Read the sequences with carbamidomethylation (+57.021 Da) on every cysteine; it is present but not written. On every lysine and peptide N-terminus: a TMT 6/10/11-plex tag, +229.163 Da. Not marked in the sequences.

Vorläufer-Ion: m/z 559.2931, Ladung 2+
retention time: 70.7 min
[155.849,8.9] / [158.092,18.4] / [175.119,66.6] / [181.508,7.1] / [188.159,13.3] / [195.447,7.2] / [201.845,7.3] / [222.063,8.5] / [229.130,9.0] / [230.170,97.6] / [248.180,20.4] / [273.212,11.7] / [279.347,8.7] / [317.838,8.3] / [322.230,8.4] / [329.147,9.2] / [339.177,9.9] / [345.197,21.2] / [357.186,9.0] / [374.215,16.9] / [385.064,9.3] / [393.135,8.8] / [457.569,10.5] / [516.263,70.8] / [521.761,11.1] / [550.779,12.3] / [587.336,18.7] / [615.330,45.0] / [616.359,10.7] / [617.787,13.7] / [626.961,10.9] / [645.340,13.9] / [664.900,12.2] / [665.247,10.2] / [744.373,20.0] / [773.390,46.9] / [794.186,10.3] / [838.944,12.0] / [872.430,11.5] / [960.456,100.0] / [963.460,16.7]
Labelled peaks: 175.119 (y1+), 374.215 (y3+), 773.390 (y7+), 345.197 (b1+), 516.263 (b3+), 615.330 (b4+), 744.373 (b5+), 872.430 (b6+), 158.092 (y1-NH3+), 229.130 (y2-NH3+), 357.186 (y3-NH3+), 587.336 (a4+), 550.779 (prec-NH3++), 329.147 (internal EQA), 230.170 (tag ion)
First choice: N[Deamidated]GNVEQAR, firm
Modified residues: deamidation on N1 | Error: -0.9 ppm | Cleavages seen: 6 of 7 | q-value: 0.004 | From protein: Probable ATP-dependent RNA helicase DDX60 (DDX60, Q8IY21) | Taxon: Homo sapiens | Observed mass: 1116.572 Da

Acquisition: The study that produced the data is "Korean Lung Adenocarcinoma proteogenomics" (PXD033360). Sampled organism(s): Homo sapiens. Sample conditions: material: lung tissue; clinical group: never-smoker lung adenocarcinoma without EGFR or ALK alteration; extract: tryptic peptides, high-pH reversed-phase fraction, global proteome; fraction: 23. Protein cleavage by trypsin. Tandem mass spectra were obtained on Q Exactive by means of HCD fragmentation.